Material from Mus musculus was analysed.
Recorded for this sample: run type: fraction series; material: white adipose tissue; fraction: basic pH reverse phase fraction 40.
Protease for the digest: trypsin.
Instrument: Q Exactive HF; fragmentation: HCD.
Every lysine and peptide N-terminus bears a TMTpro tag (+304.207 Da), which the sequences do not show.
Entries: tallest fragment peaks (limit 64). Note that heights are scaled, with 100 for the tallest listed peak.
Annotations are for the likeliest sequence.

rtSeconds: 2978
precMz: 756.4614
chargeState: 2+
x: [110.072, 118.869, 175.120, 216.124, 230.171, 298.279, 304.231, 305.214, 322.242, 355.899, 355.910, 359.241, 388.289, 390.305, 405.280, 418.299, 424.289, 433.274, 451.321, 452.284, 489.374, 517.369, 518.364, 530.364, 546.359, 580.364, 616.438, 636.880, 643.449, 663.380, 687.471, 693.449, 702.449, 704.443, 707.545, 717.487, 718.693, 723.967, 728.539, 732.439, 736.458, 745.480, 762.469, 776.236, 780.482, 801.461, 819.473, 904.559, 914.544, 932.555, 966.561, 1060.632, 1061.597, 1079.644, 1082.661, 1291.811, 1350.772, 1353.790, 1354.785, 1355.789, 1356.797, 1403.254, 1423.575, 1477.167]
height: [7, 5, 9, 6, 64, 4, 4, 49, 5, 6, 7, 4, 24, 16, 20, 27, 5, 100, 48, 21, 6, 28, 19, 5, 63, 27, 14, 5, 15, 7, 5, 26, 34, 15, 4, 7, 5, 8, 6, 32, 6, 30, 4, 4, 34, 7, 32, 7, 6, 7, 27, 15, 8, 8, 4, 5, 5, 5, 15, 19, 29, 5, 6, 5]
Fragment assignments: 305.214 cleaved tag; 405.280 a1; 433.274 b1; 451.321 y1; 518.364 a2; 546.359 b2; 580.364 y2; 693.449 y3; 704.443 a3; 732.439 b3; 762.469 y4-H2O; 780.482 y4; 801.461 b4-H2O; 819.473 b4; 904.559 a5; 914.544 b5-H2O; 932.555 b5; 966.561 y5; 1061.597 b6; 1079.644 y6
Best candidate: QIWSLEK
Match confidence: 99%
PTMs: only the fixed ones
Precursor error: +5.1 ppm
Share of listed intensity explained: 51%
Bond coverage: 6 of 6
Protein's organism: Mus musculus
Neutral mass: 1510.908 Da